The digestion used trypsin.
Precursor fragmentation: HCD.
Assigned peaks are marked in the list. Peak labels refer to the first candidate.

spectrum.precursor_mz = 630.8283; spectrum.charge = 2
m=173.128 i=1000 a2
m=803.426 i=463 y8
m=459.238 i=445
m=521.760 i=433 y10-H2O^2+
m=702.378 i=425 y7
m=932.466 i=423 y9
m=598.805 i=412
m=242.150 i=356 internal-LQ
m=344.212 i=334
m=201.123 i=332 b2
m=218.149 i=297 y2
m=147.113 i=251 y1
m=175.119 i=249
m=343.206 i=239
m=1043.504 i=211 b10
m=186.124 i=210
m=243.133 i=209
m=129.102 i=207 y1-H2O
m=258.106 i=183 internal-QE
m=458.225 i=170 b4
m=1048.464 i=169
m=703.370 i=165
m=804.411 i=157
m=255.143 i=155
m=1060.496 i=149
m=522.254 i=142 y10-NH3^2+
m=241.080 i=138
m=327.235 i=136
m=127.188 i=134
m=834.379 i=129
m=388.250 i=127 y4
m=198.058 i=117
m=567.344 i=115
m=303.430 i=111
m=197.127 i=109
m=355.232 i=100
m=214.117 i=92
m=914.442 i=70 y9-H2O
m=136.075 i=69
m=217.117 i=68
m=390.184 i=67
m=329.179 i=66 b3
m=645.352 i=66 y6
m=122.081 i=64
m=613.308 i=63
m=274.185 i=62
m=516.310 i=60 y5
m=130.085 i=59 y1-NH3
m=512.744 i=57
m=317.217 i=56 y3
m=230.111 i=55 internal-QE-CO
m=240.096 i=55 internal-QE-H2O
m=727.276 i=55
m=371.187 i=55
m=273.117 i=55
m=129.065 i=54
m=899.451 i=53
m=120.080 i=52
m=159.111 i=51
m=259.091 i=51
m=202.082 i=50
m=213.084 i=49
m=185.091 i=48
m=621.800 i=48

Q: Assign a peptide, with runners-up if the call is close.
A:
1) SLQETGEQAVAK - confident, 99%

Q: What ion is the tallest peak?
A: It is a2 at m/z 173.128: the first 2 residues (SL), charge 1+, minus CO.